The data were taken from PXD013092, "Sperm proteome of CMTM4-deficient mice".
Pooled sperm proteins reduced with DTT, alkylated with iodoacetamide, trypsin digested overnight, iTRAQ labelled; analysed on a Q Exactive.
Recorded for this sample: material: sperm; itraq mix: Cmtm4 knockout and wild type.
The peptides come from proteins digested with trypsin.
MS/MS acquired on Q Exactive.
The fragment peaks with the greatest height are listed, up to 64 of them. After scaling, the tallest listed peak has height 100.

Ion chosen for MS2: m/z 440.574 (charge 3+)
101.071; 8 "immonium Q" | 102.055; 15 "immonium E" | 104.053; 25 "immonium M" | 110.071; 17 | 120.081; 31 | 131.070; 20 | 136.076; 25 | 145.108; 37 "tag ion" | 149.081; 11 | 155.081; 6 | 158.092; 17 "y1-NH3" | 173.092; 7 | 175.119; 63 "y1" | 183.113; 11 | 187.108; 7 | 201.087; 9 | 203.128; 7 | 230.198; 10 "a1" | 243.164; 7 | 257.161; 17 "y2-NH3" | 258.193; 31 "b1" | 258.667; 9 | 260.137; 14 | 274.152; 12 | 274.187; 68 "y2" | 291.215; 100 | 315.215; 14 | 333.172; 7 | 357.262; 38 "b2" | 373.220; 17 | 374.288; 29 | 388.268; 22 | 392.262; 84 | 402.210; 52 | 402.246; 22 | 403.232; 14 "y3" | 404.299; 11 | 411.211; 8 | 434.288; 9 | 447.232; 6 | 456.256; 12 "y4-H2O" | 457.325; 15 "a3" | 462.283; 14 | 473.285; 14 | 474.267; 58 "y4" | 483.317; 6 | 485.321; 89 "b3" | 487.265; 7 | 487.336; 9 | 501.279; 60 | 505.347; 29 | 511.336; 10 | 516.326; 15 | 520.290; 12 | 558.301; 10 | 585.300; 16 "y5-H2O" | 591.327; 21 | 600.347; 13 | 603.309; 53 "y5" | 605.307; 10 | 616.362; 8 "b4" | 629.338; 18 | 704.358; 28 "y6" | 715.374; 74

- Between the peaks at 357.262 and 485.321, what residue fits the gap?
  Taking the difference yields 128.059, in agreement with glutamine (Q), residue mass 128.059.

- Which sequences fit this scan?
  [+144.1021]-IVQMTEAEVR
Match confidence: 0.99

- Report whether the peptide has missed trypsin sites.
  Missed cleavages: none.